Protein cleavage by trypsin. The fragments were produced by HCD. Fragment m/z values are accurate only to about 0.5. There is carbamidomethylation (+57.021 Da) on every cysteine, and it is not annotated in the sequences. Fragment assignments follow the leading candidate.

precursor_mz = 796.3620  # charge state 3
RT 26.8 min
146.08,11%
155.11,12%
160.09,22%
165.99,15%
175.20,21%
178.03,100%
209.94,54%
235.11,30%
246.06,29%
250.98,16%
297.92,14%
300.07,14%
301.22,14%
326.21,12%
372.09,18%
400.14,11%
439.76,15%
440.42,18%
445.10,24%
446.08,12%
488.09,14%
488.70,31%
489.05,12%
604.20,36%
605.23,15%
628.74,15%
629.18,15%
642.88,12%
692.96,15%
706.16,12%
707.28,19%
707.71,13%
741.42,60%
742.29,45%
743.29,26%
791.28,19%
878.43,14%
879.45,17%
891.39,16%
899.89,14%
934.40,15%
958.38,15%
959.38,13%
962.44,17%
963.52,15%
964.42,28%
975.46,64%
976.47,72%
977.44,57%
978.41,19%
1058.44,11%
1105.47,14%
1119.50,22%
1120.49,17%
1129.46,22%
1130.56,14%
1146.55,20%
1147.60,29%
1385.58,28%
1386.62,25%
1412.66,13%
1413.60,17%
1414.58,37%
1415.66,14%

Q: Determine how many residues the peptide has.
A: 20 residues long.

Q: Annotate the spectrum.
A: 175.20 (y1), 604.20 (y5), 741.42 (y6), 878.43 (y7), 439.76 (y7^2+), 975.46 (y8), 488.70 (y8^2+), 899.89 (y16^2+), 891.39 (b7), 962.44 (b8), 1146.55 (b10), 1412.66 (b12), 707.28 (b12^2+), 326.21 (y3-NH3), 958.38 (y8-NH3), 246.06 (y2 or a2), 605.23 (y5 13C)

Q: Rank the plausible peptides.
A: {"CICRPGFAPSHEPHHCTPAR": "near certain, 99%"}

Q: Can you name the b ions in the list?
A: b7, b8, b10 and b12.